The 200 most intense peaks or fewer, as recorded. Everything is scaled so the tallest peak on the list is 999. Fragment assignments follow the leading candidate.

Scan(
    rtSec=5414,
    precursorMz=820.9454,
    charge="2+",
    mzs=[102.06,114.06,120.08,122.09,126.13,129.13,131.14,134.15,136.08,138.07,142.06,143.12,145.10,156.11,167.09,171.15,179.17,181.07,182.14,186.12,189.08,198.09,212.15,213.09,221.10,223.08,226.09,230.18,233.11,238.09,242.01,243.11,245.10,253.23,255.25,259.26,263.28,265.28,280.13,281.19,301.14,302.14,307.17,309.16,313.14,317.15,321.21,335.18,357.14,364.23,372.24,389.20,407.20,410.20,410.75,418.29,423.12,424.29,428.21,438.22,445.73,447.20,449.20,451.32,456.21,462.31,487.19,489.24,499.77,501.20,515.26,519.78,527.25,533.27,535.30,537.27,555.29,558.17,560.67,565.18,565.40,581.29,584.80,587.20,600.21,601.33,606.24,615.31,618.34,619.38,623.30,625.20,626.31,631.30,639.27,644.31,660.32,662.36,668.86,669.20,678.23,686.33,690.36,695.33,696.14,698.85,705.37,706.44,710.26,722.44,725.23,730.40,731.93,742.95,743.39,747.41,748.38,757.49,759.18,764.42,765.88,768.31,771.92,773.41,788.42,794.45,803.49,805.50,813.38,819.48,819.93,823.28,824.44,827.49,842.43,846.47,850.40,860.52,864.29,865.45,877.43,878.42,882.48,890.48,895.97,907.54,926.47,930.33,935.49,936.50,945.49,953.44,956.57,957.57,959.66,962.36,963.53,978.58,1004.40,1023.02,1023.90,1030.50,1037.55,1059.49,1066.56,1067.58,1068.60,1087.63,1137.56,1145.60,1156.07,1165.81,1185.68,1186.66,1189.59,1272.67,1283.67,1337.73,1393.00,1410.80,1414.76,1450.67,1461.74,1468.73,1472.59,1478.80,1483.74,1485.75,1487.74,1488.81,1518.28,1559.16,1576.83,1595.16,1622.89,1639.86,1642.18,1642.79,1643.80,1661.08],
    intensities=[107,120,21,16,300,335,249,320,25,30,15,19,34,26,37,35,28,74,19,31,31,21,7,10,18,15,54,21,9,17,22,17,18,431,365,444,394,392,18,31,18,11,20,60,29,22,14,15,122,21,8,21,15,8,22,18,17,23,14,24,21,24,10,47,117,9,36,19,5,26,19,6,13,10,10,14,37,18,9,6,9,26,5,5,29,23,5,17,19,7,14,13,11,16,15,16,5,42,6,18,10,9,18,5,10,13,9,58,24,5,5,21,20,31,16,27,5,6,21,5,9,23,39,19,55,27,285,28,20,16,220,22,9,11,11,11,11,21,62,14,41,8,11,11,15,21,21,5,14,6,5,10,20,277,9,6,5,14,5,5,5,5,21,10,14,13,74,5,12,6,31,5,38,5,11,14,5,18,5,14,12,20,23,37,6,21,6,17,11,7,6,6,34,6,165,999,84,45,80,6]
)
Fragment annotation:
mz,ion
102.06,imm E
114.06,b1
126.13,reporter
129.13,reporter
131.14,reporter
134.15,reporter
357.14,b3
451.32,y1
456.21,b4
535.30,y8-NH3++
537.27,b5-H2O
706.44,y4
764.42,y12++
803.49,y5
860.52,y6
957.57,y7
1068.60,y8-H2O
1185.68,y9
Best candidate: (ac)-AENVVEPGPPSAK(tmtpro)
Probability: 99%
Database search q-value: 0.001 | Protein's organism: Cricetulus griseus | Measured neutral mass: 1639.876 Da | Order not shown by the fragments: E2-N3, V5-E6, P10-A12

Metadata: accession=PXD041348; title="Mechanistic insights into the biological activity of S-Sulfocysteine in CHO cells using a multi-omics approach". The analysed material came from Cricetulus griseus. Proteins were proteolysed with trypsin. The instrument in this experiment was timsTOF Pro.